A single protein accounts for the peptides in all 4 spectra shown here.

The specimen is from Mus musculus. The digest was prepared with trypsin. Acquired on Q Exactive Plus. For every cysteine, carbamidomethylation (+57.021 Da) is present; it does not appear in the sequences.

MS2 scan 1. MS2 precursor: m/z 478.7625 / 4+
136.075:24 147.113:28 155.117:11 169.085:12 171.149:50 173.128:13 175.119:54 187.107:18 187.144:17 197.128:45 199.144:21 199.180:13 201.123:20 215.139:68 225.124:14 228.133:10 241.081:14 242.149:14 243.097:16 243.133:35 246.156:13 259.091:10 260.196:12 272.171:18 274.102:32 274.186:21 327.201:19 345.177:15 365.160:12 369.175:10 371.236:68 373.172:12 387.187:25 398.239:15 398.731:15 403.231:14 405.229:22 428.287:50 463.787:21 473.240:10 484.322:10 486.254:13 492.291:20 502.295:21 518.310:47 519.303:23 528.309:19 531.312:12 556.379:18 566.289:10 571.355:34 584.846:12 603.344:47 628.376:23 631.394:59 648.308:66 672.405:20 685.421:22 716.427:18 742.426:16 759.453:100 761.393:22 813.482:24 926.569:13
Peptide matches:
  LTGDVEELEIQEKPALK - very high, 99%
Annotated peaks: 215.139 [b2]; 428.287 [y4]; 197.128 [b2-H2O]; 274.102 [int(TGD)]; 147.113 [y1]; 387.187 [b4]; 813.482 [y7]; 519.303 [y9-H2O²⁺]; 685.421 [y6]; 463.787 [y8²⁺]; 528.309 [y9²⁺]; 556.379 [y5]; 187.144 [a2]; 398.239 [y7-H2O²⁺]; 398.731 [y7-NH3²⁺]; 486.254 [b5]; 926.569 [y8]; 373.172 [int(TGDV)]; 584.846 [y10²⁺]; 260.196 [y2]; 369.175 [b4-H2O]

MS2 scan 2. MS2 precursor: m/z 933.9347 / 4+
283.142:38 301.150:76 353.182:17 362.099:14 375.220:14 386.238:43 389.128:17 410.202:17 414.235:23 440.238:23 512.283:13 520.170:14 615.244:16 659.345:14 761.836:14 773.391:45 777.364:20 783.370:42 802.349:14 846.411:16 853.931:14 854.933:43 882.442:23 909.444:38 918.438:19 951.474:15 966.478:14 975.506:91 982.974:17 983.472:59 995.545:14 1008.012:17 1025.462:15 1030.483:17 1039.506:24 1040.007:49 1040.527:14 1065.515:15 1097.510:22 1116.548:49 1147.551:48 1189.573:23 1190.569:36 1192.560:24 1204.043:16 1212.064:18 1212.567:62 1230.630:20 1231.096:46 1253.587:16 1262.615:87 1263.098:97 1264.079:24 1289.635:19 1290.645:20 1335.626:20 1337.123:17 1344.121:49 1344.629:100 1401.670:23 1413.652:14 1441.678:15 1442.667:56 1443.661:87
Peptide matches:
  VSNISADDMLYTETDLEESM[Oxidation]DKIETINFHEVK - very high, 99%
Annotated peaks: 1344.629 [y22²⁺ M+1]; 1262.615 [y21²⁺]; 301.150 [b3]; 1040.007 [y17²⁺ M+1]; 1116.548 [y9]; 1344.121 [y22²⁺]; 1147.551 [y19²⁺]; 773.391 [y6]; 386.238 [a4]; 909.444 [y15-H2O²⁺]; 283.142 [b3-H2O]; 1039.506 [y17²⁺]; 414.235 [b4]; 1335.626 [y22-NH3²⁺]; 918.438 [y15²⁺]; 1212.064 [y20²⁺]; 389.128 [int(SADD)]; 982.974 [y16²⁺]; 1030.483 [y17-H2O²⁺]; 1253.587 [y21-H2O²⁺]; 659.345 [y5]; 853.931 [y14²⁺]; 802.349 [b8]; 362.099 [int(DDM)]; 375.220 [y3]; 512.283 [y4]

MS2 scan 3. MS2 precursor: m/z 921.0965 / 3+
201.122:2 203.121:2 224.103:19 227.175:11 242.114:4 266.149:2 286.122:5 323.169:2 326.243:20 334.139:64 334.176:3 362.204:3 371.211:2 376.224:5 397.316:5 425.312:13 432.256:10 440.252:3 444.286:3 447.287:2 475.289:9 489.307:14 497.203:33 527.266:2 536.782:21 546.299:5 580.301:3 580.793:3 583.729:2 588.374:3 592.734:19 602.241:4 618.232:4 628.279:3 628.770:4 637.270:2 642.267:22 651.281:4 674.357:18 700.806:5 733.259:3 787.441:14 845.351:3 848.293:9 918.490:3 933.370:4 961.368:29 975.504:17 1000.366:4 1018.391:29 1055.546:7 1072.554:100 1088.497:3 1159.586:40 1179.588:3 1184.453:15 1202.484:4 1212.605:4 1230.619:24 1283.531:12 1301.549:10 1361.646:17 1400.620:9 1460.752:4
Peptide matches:
  SMDHFDDIGPSVVMASPGMIQNGLSR - very high, 99%
Annotated peaks: 1072.554 [y10]; 1159.586 [y11]; 1018.391 [b9]; 961.368 [b8]; 1230.619 [y12]; 642.267 [b12-H2O²⁺]; 536.782 [y10²⁺]; 224.103 [int(GPS-H2O)]; 592.734 [b11-H2O²⁺]; 674.357 [y6]; 975.504 [y9]; 1361.646 [y13]; 1184.453 [b11-H2O]; 787.441 [y7]; 1283.531 [b12-H2O]; 1301.549 [b12]; 432.256 [y4]; 848.293 [b7]; 1400.620 [b13]; 1055.546 [y10-NH3]; 286.122 [int(PGM)]; 700.806 [b13²⁺]; 546.299 [y5]; 242.114 [int(GPS)]; 1212.605 [y12-H2O]; 618.232 [b5]; 1460.752 [y14]; 1202.484 [b11]; 651.281 [b12²⁺]; 1000.366 [b9-H2O]; 933.370 [a8]; 918.490 [y8]; 580.301 [y11²⁺]; 845.351 [b16²⁺]; 733.259 [b6]; 527.266 [int(PGMIQ)]; 201.122 [int(LS)]

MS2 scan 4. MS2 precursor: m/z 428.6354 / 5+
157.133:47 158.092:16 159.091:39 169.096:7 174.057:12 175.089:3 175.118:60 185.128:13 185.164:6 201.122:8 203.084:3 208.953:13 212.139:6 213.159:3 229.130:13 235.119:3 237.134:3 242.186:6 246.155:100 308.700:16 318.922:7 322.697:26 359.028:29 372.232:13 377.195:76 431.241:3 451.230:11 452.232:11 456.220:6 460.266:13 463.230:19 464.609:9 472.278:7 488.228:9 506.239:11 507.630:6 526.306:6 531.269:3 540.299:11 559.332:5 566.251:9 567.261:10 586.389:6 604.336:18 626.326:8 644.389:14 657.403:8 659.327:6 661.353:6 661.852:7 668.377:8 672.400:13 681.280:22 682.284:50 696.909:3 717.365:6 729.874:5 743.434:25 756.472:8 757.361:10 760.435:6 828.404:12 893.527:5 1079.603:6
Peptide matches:
  ALKPPHVILVHGEQNEMAR - very high, 99%
Annotated peaks: 246.155 [y2]; 377.195 [y3]; 175.118 [y1]; 157.133 [a2]; 322.697 [b6²⁺]; 158.092 [y1-NH3]; 644.389 [b6]; 372.232 [b7²⁺]; 460.266 [int(KPPH)]; 229.130 [y2-NH3]; 185.128 [b2]; 506.239 [y4]; 488.228 [y4-H2O]; 464.609 [b13³⁺]; 657.403 [int(PPHVIL)]; 185.164 [int(VI-CO)]; 242.186 [int(LK)]; 760.435 [b14²⁺]; 213.159 [int(VI)]; 175.089 [int(MA-CO)]; 237.134 [int(HV)]; 203.084 [int(MA)]; 431.241 [int(PPHV)]; 235.119 [int(PH)]

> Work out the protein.
Cleavage and polyadenylation specificity factor subunit 3 (Cpsf3, Q9QXK7).

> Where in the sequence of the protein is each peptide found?
VSNISADDMLYTETDLEESMDKIETINFHEVK (113-144), SMDHFDDIGPSVVMASPGMIQNGLSR (313-338), ALKPPHVILVHGEQNEMAR (408-426), LTGDVEELEIQEKPALK (533-549).

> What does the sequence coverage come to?
Covered: 94 of 684 residues = 14%.